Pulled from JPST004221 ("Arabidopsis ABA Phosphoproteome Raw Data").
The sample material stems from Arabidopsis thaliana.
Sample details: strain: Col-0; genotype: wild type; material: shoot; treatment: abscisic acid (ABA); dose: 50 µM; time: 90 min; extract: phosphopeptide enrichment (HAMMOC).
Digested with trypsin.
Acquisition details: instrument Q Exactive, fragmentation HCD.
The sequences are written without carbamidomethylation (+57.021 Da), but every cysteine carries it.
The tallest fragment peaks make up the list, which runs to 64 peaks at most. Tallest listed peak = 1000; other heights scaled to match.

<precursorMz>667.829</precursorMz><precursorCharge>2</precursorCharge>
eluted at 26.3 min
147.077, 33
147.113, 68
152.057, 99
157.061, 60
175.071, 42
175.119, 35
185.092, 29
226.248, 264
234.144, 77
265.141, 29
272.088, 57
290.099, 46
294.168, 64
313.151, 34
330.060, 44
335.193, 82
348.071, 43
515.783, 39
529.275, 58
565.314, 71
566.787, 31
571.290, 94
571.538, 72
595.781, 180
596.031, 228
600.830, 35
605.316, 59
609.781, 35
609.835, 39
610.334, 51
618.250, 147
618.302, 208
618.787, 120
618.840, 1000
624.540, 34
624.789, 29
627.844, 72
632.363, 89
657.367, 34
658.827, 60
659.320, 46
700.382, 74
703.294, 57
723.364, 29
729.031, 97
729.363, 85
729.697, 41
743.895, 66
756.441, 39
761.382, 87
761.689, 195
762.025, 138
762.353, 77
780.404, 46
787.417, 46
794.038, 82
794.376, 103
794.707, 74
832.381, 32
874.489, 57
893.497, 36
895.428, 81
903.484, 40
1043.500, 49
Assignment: RHS(+79.97)LEPSITSK
Probability correct: 99%
Formula: C53H92N17O21P | Theoretical neutral mass: 1333.6391 Da | Explained intensity: 30% | Backbone bonds with an ion: 6 of 10 | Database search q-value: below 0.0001 | Order not shown by the fragments: R1-H2, L4-E5, P6-I8
Explained peaks:
147.077, 33 [none]
147.113, 68 [y1]
152.057, 99 [none]
157.061, 60 [none]
175.071, 42 [none]
175.119, 35 [none]
185.092, 29 [none]
226.248, 264 [none]
234.144, 77 [y2]
265.141, 29 [none]
272.088, 57 [none]
290.099, 46 [none]
294.168, 64 [b2]
313.151, 34 [none]
330.060, 44 [none]
335.193, 82 [y3]
348.071, 43 [none]
515.783, 39 [none]
529.275, 58 [none]
565.314, 71 [none]
566.787, 31 [none]
571.290, 94 [none]
571.538, 72 [none]
595.781, 180 [none]
596.031, 228 [none]
600.830, 35 [none]
605.316, 59 [b5-98]
609.781, 35 [none]
609.835, 39 [none]
610.334, 51 [none]
618.250, 147 [none]
618.302, 208 [none]
618.787, 120 [none]
618.840, 1000 [parent-98(2+)]
624.540, 34 [none]
624.789, 29 [none]
627.844, 72 [none]
632.363, 89 [y6]
657.367, 34 [none]
658.827, 60 [parent-18(2+)]
659.320, 46 [parent-17(2+)]
700.382, 74 [none]
703.294, 57 [b5]
723.364, 29 [none]
729.031, 97 [none]
729.363, 85 [none]
729.697, 41 [none]
743.895, 66 [none]
756.441, 39 [none]
761.382, 87 [none]
761.689, 195 [none]
762.025, 138 [none]
762.353, 77 [none]
780.404, 46 [none]
787.417, 46 [none]
794.038, 82 [none]
794.376, 103 [none]
794.707, 74 [none]
832.381, 32 [none]
874.489, 57 [y8]
893.497, 36 [none]
895.428, 81 [none]
903.484, 40 [none]
1043.500, 49 [none]